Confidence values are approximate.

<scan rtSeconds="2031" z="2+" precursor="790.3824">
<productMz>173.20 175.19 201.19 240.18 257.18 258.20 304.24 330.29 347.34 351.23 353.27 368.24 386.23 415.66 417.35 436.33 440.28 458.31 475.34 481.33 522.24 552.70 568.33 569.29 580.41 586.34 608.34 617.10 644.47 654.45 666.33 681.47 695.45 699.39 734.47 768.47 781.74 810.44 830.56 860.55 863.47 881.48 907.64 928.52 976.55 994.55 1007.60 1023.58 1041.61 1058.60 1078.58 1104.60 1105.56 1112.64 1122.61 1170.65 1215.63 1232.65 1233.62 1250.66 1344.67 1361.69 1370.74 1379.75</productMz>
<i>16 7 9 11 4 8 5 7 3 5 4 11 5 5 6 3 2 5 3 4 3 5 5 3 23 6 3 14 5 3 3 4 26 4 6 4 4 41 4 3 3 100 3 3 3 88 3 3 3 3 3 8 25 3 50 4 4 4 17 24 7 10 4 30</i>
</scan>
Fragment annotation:
175.19 y1
304.24 y2
417.35 y3
580.41 y4
695.45 y5
810.44 y6
881.48 y7
994.55 y8
1122.61 y9
1250.66 y10
1379.75 y11
201.19 b2
330.29 b3
458.31 b4
586.34 b5
699.39 b6
863.47 y7-H2O
976.55 y8-H2O
1104.60 y9-H2O
1105.56 y9-NH3
1232.65 y10-H2O
1233.62 y10-NH3
617.10 y10-H2O++
1361.69 y11-H2O
440.28 b4-H2O
568.33 b5-H2O
681.47 b6-H2O
173.20 a2
Best candidate: SIEQQLADDYIER (prob. 0.99)
Modified residues: none
Elemental formula: C67H106N18O26
Calculated monoisotopic mass: 1578.7526 Da
Precursor mass error: -1.5 ppm
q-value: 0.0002
Observed mass: 1578.750 Da

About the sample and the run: Recorded for this sample: run type: fraction series; organism: Candidatus Nanohaloarchaeum antarcticus with Halorubrum lacusprofundi (enrichment co-culture); material: cells (whole cell protein extract); extract: SDS-PAGE gel slice, in-gel trypsin digest; fraction: gel slice 95-175 kDa. enzyme=trypsin. Measurements were performed with Orbitrap Fusion Lumos as the instrument. MS2 resolution: low (0.5 m/z tolerance).